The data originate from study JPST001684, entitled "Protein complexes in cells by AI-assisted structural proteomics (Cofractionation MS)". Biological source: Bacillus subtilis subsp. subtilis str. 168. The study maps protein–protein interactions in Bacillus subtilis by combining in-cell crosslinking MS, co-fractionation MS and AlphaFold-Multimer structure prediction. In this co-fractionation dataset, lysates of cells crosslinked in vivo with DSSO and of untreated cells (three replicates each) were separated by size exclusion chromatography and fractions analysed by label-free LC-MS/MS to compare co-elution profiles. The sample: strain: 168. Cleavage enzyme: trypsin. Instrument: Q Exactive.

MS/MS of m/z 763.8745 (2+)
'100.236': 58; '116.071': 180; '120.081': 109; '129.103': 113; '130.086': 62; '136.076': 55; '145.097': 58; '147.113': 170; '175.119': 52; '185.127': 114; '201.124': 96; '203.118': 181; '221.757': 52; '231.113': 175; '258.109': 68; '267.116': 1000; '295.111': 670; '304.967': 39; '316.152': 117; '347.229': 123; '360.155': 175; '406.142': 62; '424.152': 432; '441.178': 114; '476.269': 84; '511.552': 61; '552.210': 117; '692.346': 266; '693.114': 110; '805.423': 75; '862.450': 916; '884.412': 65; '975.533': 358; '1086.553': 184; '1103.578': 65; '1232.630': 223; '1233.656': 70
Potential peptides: {"M[Oxidation]FEQLGITDESLK": "very high"}
Elemental formula: C66H107N15O24S; Theoretical neutral mass: 1525.7334 Da; Error: +0.7 ppm; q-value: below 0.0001; Protein match: Methionine--tRNA ligase (metG, P37465); Protein positions: 485-497; Protein's organism: Bacillus subtilis; Measured neutral mass: 1525.734 Da; Order not shown by the fragments: M1-F2, T8-D9, S11-L12
Assigned peaks:
'100.236': 58 (n/a); '116.071': 180 (n/a); '120.081': 109 (immonium F); '129.103': 113 (y1-H2O); '130.086': 62 (y1-NH3); '136.076': 55 (n/a); '145.097': 58 (n/a); '147.113': 170 (y1); '175.119': 52 (n/a); '185.127': 114 (n/a); '201.124': 96 (int(SL)); '203.118': 181 (n/a); '221.757': 52 (n/a); '231.113': 175 (b2-CH4SO); '258.109': 68 (int(EQ)); '267.116': 1000 (a2); '295.111': 670 (b2); '304.967': 39 (n/a); '316.152': 117 (n/a); '347.229': 123 (y3); '360.155': 175 (b3-CH4SO); '406.142': 62 (b3-H2O); '424.152': 432 (b3); '441.178': 114 (n/a); '476.269': 84 (y4); '511.552': 61 (n/a); '552.210': 117 (b4); '692.346': 266 (y6); '693.114': 110 (n/a); '805.423': 75 (y7); '862.450': 916 (y8); '884.412': 65 (n/a); '975.533': 358 (y9); '1086.553': 184 (y10-NH3); '1103.578': 65 (y10); '1232.630': 223 (y11); '1233.656': 70 (n/a)